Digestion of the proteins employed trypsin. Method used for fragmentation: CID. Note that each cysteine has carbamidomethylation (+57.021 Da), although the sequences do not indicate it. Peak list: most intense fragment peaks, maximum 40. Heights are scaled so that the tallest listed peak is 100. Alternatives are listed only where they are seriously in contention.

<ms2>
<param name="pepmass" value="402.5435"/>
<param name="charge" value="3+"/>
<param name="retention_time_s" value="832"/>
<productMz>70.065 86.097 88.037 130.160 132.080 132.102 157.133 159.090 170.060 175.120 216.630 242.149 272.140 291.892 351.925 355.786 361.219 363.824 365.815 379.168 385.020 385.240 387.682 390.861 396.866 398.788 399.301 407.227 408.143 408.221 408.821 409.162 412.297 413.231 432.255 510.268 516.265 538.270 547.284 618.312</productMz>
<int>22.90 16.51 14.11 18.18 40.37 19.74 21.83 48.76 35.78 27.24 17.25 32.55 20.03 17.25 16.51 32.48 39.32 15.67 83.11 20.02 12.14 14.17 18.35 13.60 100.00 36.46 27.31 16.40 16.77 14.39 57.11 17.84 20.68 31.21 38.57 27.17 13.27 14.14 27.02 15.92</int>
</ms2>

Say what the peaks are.
y1 +R at 175.120; y3 +SV at 361.219; y4 +A at 432.255; y4²⁺ at 216.630; y5 +D at 547.284; y6 +A at 618.312; y9²⁺ +KLC at 510.268; b6²⁺ at 387.682; b6-NH3²⁺ at 379.168; precursor-NH3³⁺ at 396.866; imm. L/I at 86.097; imm. W at 159.090

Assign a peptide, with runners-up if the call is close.
WKLCADASVR
Confidence in the match: 0.99
Could also be: none found

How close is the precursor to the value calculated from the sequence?
Error in ppm: +5.3 (calculated m/z 402.5414).

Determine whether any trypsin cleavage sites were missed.
Number missed: 1, directly after K2.

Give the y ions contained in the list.
y1, y3, y4, y5, y6 and y9.